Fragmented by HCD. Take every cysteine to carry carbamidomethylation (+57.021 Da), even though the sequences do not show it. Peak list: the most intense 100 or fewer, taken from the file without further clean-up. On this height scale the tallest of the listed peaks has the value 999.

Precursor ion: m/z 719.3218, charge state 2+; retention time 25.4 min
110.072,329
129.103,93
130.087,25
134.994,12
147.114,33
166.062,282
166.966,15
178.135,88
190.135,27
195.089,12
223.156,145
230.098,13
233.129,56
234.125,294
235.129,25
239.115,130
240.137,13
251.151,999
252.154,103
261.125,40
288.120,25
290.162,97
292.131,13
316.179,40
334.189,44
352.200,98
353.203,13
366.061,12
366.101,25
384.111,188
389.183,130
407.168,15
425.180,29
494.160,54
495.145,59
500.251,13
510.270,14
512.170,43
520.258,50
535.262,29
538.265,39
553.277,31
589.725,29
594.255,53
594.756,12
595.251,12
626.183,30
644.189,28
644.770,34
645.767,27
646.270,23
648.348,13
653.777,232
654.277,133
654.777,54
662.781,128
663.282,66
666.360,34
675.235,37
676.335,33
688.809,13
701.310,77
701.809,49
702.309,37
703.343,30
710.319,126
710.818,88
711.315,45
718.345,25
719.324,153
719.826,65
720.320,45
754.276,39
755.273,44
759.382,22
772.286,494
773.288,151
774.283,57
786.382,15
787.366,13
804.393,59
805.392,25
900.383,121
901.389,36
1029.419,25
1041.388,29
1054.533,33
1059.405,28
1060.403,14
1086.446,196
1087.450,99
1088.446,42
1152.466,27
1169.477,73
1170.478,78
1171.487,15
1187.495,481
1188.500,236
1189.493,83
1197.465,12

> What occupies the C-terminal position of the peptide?
Phenylalanine [F].

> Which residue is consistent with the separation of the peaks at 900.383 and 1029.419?
The residue matching the gap of 129.036 is glutamate (E), residue mass 129.043.

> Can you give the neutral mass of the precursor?
Mass (neutral) 1436.629 Da, computed as (m/z − 1.00728) × 2.

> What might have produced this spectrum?
LHTGEKPYECGF (fairly confident, 90%)

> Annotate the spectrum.
512.170: y(4)
675.235: y(5)
772.286: y(6)
900.383: y(7)
1029.419: y(8)
1086.446: y(9)
1187.495: y(10)
594.255: y(10)^2
662.781: y(11)^2
251.151: b(2)
352.200: b(3)
538.265: b(5)
666.360: b(6)
494.160: y(4)-H2O
754.276: y(6)-H2O
1169.477: y(10)-H2O
1170.478: y(10)-NH3
653.777: y(11)-H2O^2
334.189: b(3)-H2O
520.258: b(5)-H2O
648.348: b(6)-H2O
223.156: a(2)
710.319: prec-H2O^2
719.324: prec^2
110.072: H immonium
252.154: b(2) isotope
353.203: b(3) isotope
594.756: y(10)^2 isotope
654.277: y(11)-H2O^2 isotope
654.777: y(11)-H2O^2 2nd isotope
663.282: y(11)^2 isotope
710.818: prec-H2O^2 isotope
711.315: prec-H2O^2 2nd isotope
719.826: prec^2 isotope
773.288: y(6) isotope
901.389: y(7) isotope
1087.450: y(9) isotope
1088.446: y(9) 2nd isotope
1171.487: y(10)-NH3 isotope
1188.500: y(10) isotope

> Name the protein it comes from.
Zinc finger protein 713 (ZNF713, Q8N859), residues 363 to 374.